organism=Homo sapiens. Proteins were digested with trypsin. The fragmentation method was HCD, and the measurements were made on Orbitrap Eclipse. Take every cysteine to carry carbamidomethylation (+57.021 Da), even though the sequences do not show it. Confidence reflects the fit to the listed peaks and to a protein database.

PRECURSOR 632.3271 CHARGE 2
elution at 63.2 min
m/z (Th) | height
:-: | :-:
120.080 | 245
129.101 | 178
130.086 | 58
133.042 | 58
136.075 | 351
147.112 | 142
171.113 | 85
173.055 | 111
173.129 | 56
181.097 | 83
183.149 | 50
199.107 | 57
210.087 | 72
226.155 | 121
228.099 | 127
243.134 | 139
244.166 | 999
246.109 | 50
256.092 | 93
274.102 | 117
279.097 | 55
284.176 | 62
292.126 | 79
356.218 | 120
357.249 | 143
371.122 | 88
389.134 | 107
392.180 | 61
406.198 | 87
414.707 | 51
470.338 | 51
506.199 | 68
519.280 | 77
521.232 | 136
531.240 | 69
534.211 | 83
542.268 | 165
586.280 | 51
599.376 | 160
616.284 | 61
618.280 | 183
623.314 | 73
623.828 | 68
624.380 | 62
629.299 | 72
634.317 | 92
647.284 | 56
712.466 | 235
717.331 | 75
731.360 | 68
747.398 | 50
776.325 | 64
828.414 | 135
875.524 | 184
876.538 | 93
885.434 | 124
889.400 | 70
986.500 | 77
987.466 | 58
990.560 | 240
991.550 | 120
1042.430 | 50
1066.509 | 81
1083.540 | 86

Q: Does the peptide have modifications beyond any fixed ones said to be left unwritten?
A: None to report.

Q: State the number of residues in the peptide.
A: Peptide length = 11 residues.

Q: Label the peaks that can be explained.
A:
| m/z | ion |
|---|---|
| 244.166 | y2 |
| 136.075 | imm(Y) |
| 990.560 | y8 |
| 712.466 | y6 |
| 875.524 | y7 |
| 129.101 | y1-H2O |
| 599.376 | y5 |
| 357.249 | y3 |
| 147.112 | y1 |
| 243.134 | internal-IE |
| 226.155 | y2-H2O |
| 356.218 | internal-IEI |
| 274.102 | b3 |
| 173.055 | b2 |
| 389.134 | b4 |
| 256.092 | b3-H2O |
| 371.122 | b4-H2O |
| 406.198 | internal-YIE |
| 519.280 | internal-YIEI |
| 623.314 | prec-H2O(2+) |
| 889.400 | b8-H2O |
| 392.180 | internal-DYI |
| 130.086 | y1-NH3 |
| 279.097 | internal-DY |
| 470.338 | y4 |
| 246.109 | a3 |

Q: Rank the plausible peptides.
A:
- DGTDYIEIIPK: near certain